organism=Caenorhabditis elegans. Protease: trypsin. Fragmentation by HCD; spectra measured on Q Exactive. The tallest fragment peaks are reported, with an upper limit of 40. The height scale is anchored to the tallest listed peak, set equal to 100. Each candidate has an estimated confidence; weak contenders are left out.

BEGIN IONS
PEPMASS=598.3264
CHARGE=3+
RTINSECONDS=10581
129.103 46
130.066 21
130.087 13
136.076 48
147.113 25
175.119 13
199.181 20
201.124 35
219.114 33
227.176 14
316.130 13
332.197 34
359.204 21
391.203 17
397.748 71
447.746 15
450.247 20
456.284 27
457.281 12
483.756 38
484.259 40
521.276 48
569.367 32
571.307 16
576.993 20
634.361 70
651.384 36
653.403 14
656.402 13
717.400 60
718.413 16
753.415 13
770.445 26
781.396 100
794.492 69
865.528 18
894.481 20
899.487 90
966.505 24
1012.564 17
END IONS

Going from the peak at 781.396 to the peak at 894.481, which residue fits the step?
They sit 113.085 apart, and that matches leucine or isoleucine (L/I) (residue mass 113.084).

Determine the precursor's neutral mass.
Take the m/z, subtract 1.00728, multiply what remains by 3, and you get 1791.957 Da.

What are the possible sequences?
KLDVLSNELM[Oxidation]INM[Oxidation]LK (99%)

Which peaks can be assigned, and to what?
129.103 y1-18; 130.087 y1-17; 147.113 y1; 201.124 int(LS); 359.204 y6-64^2; 391.203 y6^2; 447.746 y7^2; 450.247 b8^2; 456.284 b4; 457.281 y4-64; 521.276 y4; 569.367 b5; 571.307 b10-18^2; 576.993 parent-64^3; 634.361 y5; 656.402 b6; 717.400 y6-64; 753.415 b7-17; 770.445 b7; 781.396 y6; 894.481 y7; 899.487 b8; 1012.564 b9

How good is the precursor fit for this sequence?
Calculation gives m/z 598.3231, hence an error of +5.5 ppm.

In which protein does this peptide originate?
Fructose-1,6-bisphosphatase isozyme 2 (fbp-1, G5EBJ7), residues 77 to 91.

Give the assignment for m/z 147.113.
The annotation at m/z 147.113 is y1, which stands for the last residue (K), charge 1+.

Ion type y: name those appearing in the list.
y1, y4, y5, y6 and y7.